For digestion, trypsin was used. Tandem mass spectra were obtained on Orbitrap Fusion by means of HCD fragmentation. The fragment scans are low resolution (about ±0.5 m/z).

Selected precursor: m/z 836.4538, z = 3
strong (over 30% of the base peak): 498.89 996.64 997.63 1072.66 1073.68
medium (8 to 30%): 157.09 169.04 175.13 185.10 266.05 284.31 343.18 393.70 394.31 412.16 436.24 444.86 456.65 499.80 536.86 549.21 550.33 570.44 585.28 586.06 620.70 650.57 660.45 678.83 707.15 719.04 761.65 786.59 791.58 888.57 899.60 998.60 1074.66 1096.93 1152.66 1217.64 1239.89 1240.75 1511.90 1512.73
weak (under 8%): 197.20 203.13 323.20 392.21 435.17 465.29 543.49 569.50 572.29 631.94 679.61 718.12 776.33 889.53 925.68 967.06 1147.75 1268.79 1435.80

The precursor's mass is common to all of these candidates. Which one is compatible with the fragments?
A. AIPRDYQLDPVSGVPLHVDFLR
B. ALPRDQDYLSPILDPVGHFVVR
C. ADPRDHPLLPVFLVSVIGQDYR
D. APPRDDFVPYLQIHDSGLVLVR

A
Matching b and y ions: 22 for A, 8 for B, 3 for C and 5 for D.

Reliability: confident, 99%
Peak labels: 175.13 is y(1); 185.10 is b(2); 498.89 is y(8)^2; 536.86 is b(9)^2; 585.28 is b(10)^2; 620.70 is y(11)^2 or b(17)^3; 678.83 is b(12)^2; 707.15 is b(13)^2; 776.33 is y(14)^2; 786.59 is y(6); 899.60 is y(7); 996.64 is y(8); 997.63 is y(8) isotope; 1072.66 is b(9); 1073.68 is b(9) isotope; 1152.66 is y(10) or b(10)-NH3; 1239.89 is y(11); 1268.79 is b(11); 1435.80 is y(13); 1511.90 is b(14); 1512.73 is b(14) isotope